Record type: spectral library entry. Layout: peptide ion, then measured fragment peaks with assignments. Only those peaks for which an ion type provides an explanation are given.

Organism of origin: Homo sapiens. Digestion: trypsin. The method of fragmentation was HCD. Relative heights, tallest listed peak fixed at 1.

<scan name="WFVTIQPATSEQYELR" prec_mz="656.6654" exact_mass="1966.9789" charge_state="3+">
<mz_array>120.081 141.102 159.091 169.097 175.118 242.148 270.144 288.203 306.159 334.154 417.245 516.259 534.270 580.308 588.289 588.790 629.346 691.344 708.365 775.414 837.407 924.441 1025.488 1193.577</mz_array>
<intensity_array>0.342 0.419 0.419 0.449 0.414 0.264 0.309 1.000 0.886 0.765 0.317 0.364 0.283 0.632 0.261 0.304 0.287 0.340 0.662 0.326 0.288 0.600 1.000 0.292</intensity_array>
<label>"imm. F" "internal-PA-28" "imm. W" "internal-PA" "y1" "internal-IQ" "internal-PAT" "y2" "a2" "b2" "y3" "b4-18" "b4" "y4" "y10-18(2+)" "y10-18(2+) iso1" "b5-18" "y5-17" "y5" "b6" "y6" "y7" "y8" "y10"</label>
</scan>
Conf.: confident, 99%

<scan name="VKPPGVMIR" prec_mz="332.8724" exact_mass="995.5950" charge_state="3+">
<mz_array>155.081 158.092 175.119 195.113 217.136 226.155 245.132 252.134 254.150 271.176 288.203 308.196 323.207 336.696 351.202 380.229 385.223 402.214 419.243 449.270 451.304 462.270 479.297 518.312 561.338 575.333 672.385 769.436</mz_array>
<intensity_array>0.080 0.058 0.399 0.063 0.170 0.128 0.058 0.305 0.148 0.097 0.395 0.059 0.090 0.208 0.081 0.086 0.416 0.064 1.000 0.123 0.057 0.155 0.147 0.128 0.062 0.239 0.588 0.102</intensity_array>
<label>"internal-PG" "y1-17" "y1" "internal-PP" "internal-MI-28" "internal-KP" "internal-MI" "internal-PPG" "internal-PGV" "y2-17" "y2" "b3-17" "internal-KPP" "y6(2+)" "internal-PPGV" "internal-KPPG" "y7(2+)" "y3-17" "y3" "y8(2+)" "a5" "b5-17" "b5" "y4" "b6-17" "y5" "y6" "y7"</label>
</scan>
Conf.: confident, 99%